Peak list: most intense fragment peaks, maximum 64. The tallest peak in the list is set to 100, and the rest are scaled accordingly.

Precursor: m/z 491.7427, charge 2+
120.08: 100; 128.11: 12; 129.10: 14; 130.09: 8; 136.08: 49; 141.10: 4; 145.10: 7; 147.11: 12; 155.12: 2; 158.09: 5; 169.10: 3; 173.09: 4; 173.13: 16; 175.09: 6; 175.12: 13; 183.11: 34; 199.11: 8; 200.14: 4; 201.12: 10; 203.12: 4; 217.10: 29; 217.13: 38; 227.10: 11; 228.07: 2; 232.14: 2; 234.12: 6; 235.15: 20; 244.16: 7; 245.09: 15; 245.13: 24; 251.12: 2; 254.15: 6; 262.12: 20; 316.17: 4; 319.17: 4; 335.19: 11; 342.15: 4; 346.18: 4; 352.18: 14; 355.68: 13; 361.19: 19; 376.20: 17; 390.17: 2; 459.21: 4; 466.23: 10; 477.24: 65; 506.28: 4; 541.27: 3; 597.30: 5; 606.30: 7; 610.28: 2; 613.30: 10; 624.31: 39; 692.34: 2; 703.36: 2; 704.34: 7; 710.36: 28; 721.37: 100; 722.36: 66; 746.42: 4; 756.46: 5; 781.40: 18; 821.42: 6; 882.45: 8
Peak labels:
y1	175.12
y2	232.14
y3	319.17
y5	477.24
y6	624.31
y7	721.37
y7^2+	361.19
b2	262.12
y1-NH3	158.09
y6-H2O	606.30
y7-H2O	703.36
y7-NH3	704.34
y7-H2O^2+	352.18
b2-NH3	245.09
b3-NH3	342.15
a2	234.12
int(PF-CO)	217.13
int(PF)	245.13
int(PFT)	346.18
immonium F	120.08
Top hit: FNPFTGSGR
How sure: 99%
Modifications: none
Chemical formula: C44H63N13O13
Calculated mass: 981.4668 Da
Precursor error: +4.1 ppm
Backbone bonds with an ion: 6 of 8
Order not fixed by the main ion series: F1-N2, T5-G6

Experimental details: This one is from Arabidopsis thaliana. The sample: strain: Col-0; genotype: wild type; material: seedlings (cotyledons); treatment: none (no lincomycin); time: 6 days after sowing; extract: soluble protein fraction. Proteolysis: trypsin. Recorded on Q Exactive.